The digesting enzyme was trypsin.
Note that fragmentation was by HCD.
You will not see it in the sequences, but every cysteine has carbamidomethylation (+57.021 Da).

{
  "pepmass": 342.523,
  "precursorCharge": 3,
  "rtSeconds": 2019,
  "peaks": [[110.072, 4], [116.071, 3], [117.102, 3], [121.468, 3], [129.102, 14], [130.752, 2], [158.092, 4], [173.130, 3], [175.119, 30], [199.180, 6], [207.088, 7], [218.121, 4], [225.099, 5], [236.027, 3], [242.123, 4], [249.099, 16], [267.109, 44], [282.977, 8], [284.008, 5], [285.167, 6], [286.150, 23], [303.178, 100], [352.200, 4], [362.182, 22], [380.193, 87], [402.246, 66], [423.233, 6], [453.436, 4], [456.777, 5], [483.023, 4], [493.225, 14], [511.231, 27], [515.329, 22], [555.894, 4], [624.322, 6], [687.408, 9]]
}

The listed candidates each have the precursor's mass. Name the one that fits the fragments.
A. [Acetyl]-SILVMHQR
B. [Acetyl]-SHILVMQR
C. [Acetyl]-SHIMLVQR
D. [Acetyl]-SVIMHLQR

Answer: C

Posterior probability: 99%
Marked peaks: 175.119 [y1 +R], 303.178 [y2 +Q], 402.246 [y3 +V], 515.329 [y4 +L], 267.109 [b2 +[Acetyl]-SH], 380.193 [b3 +I], 511.231 [b4 +M], 624.322 [b5 +L], 158.092 [y1-NH3], 285.167 [y2-H2O], 286.150 [y2-NH3], 249.099 [b2-H2O], 362.182 [b3-H2O], 493.225 [b4-H2O], 352.200 [a3], 110.072 [imm. H]